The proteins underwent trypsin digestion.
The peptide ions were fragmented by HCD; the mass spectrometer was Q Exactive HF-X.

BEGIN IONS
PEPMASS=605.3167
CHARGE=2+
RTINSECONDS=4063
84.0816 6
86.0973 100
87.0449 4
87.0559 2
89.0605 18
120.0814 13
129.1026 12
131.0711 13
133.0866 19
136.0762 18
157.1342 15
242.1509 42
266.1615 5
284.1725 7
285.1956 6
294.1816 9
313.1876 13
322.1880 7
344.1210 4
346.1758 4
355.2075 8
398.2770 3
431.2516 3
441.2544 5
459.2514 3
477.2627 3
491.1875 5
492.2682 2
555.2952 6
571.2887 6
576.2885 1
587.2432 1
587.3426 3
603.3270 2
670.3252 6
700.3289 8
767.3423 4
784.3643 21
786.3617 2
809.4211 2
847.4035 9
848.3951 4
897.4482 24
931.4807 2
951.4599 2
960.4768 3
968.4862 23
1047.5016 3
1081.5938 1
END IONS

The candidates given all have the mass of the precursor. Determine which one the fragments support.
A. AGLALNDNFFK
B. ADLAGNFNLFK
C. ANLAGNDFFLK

A, which is AGLALNDNFFK. b and y ions that find a matching peak: 9 for A, 1 for B and 0 for C.

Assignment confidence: very strong, 99%
Fragment assignments:
84.0816  imm(K-NH3)
86.0973  imm(L/I)
87.0559  imm(N)
120.0814  imm(F)
129.1026  y1-H2O
242.1509  b3
285.1956  a4
294.1816  y2
313.1876  b4
344.1210  internal NDN
441.2544  y3
491.1875  internal NDNF
555.2952  y4
670.3252  y5
767.3423  y6-NH3
784.3643  y6
897.4482  y7
951.4599  y8-NH3
968.4862  y8